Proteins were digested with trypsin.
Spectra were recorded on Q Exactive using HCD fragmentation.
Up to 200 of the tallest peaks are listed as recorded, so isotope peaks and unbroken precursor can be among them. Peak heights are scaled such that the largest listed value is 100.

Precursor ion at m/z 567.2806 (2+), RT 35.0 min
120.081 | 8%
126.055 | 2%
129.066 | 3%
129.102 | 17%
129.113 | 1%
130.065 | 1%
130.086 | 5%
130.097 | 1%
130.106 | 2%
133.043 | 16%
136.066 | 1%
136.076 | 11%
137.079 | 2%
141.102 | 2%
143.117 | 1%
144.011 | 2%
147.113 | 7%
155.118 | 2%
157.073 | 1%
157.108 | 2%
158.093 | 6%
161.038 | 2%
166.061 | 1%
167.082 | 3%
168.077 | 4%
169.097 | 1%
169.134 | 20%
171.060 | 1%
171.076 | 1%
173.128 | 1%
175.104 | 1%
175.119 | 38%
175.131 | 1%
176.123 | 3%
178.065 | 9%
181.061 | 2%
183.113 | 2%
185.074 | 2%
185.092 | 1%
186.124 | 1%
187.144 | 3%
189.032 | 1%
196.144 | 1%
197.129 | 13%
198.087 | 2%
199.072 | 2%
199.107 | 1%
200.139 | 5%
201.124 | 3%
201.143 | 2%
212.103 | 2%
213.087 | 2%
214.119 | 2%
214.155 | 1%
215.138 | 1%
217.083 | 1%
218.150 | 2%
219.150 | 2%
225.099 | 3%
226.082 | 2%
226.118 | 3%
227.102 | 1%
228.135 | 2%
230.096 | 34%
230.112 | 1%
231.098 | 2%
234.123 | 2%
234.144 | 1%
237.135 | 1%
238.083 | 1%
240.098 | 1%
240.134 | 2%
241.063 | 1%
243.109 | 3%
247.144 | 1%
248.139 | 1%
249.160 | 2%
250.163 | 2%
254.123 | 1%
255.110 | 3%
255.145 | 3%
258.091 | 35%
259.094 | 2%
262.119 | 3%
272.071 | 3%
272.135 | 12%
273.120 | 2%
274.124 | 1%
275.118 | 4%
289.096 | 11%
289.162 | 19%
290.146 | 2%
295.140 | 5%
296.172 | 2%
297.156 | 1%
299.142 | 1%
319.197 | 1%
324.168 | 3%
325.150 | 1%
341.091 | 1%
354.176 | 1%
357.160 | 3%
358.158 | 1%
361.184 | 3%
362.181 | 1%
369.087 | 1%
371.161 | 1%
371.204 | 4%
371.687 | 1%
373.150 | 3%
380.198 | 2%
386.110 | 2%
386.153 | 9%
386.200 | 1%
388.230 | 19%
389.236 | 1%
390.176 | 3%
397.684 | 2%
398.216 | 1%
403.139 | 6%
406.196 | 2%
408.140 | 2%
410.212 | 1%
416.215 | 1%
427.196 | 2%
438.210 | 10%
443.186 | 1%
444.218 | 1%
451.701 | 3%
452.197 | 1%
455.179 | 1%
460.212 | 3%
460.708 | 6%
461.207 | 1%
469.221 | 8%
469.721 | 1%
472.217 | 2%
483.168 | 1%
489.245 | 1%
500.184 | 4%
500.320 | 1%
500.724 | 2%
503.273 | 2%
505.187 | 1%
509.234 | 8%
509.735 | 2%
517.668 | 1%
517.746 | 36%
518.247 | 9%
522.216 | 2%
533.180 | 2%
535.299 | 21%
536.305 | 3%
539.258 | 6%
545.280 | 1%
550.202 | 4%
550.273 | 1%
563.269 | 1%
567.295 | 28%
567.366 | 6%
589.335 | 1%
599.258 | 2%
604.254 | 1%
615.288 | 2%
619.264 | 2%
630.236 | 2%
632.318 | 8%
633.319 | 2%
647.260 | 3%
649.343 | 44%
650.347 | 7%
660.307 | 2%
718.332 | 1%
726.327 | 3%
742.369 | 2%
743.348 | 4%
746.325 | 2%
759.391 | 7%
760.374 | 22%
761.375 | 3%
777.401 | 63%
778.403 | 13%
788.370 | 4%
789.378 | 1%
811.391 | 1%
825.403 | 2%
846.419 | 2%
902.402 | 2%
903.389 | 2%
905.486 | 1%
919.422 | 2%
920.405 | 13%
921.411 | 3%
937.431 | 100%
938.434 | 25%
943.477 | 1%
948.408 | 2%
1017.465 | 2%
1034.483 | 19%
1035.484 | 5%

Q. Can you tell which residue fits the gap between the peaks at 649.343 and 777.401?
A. For a gap of 128.058, the match is glutamine (Q), with residue mass 128.059.

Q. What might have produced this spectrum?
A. VPC[Carbamidomethyl]QNFVNR [very high, 99%]

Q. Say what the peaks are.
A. 120.081: imm. F, 129.113: imm. R, 133.043: imm. C(cam), 157.108: y1-H2O, 158.093: y1-NH3, 169.134: a2, 175.119: y1, 176.123: y1 M+1, 186.124: VN-CO internal, 197.129: b2, 214.119: VN internal, 219.150: FV-CO internal, 230.096: PC[Carbamidomethyl]-CO internal, 231.098: PC[Carbamidomethyl]-CO internal M+1, 234.123: NF-CO internal, 243.109: QN internal, 247.144: FV internal, 258.091: PC[Carbamidomethyl] internal, 259.094: PC[Carbamidomethyl] internal M+1, 262.119: NF internal, 272.135: y2-NH3, 289.096: C[Carbamidomethyl]Q internal, 289.162: y2, 357.160: b3, 371.204: y3-NH3, 386.153: PC[Carbamidomethyl]Q internal, 388.230: y3, 389.236: y3 M+1, 390.176: QNF internal, 403.139: C[Carbamidomethyl]QN internal, 460.708: y7-NH3^2+, 461.207: y7-NH3^2+ M+1, 469.221: y7^2+, 469.721: y7^2+ M+1, 489.245: QNFV internal, 509.234: y8-NH3^2+, 509.735: y8-NH3^2+ M+1, 517.746: y8^2+, 518.247: y8^2+ M+1, 535.299: y4, 536.305: y4 M+1, 599.258: b5, 632.318: y5-NH3, 633.319: y5-NH3 M+1, 647.260: PC[Carbamidomethyl]QNF internal, 649.343: y5, 650.347: y5 M+1, 718.332: a6, 746.325: b6, 760.374: y6-NH3, 761.375: y6-NH3 M+1, 777.401: y6, 778.403: y6 M+1, 920.405: y7-NH3, 921.411: y7-NH3 M+1, 937.431: y7, 938.434: y7 M+1, 1017.465: y8-NH3, 1034.483: y8, 1035.484: y8 M+1

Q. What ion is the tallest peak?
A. Peak m/z 937.431 -> y7: the last 7 residues (CQNFVNR), charge 1+.

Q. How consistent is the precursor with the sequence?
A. Against the calculated m/z of 567.2797, the error is +1.7 ppm.

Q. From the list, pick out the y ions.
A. y1, y2, y3, y4, y5, y6, y7 and y8.